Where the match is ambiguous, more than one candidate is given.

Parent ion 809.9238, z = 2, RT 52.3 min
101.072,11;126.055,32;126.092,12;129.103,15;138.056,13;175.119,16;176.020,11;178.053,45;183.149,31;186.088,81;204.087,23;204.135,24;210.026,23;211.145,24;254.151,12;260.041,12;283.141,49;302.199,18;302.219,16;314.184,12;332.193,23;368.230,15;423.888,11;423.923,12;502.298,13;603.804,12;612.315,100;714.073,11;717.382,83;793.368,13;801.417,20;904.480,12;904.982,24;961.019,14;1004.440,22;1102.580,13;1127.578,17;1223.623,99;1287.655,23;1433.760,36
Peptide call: GQPLPDHLQMAVQGK
Est. probability: 90%
Formula: C70H115N21O21S
Calculated monoisotopic mass: 1617.8297 Da
Share of listed intensity explained: 62%
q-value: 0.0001
From protein: SWI/SNF-related matrix-associated actin-dependent regulator of chromatin subfamily A member 4 (SMARCA4, P51532)
Location: 193-207
Species: Homo sapiens
Neutral mass: 1617.833 Da
Order not fixed by the main ion series: G1-Q2, P5-M10, A11-V12, G14-K15
Fragment matches: 204.14: y_2, 332.19: y_3, 502.30: y_5, 1223.62: y_11, 612.32: y_11++, 1433.76: y_13, 717.38: y_13++, 186.09: b_2, 283.14: b_3, 1287.66: b_12, 129.10: y_1-H2O, 314.18: y_3-H2O, 603.80: y_11-NH3++, 801.42: p-NH3++, 183.15: int(PL-CO), 211.15: int(PL), 101.07: imm. Q

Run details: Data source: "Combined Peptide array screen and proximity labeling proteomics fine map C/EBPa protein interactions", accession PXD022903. The biological source of the sample is Homo sapiens. Sample details: strain: NB4; material: cells; extract: neutravidin pulldown of biotinylated proteins; method: BioID, label-free DDA, Q Exactive HF-X. The enzyme used for digestion was trypsin. Dissociation method: HCD.